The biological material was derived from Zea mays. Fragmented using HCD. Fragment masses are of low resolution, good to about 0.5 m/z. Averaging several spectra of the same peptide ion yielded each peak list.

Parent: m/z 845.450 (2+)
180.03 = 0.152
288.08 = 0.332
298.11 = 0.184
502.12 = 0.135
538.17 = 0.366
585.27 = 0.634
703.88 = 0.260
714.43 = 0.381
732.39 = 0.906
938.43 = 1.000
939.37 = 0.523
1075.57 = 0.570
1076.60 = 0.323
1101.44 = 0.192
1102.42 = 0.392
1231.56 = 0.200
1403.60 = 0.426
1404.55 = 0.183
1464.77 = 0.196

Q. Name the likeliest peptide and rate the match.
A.
* LLGSDEHSHELAILR: 99%

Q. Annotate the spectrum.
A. 288.08 = y2, 538.17 = y9^2+, 585.27 = y5, 703.88 = y12^2+, 714.43 = y6, 732.39 = y13^2+, 938.43 = y8, 939.37 = y8 isotope, 1075.57 = y9, 1076.60 = y9 isotope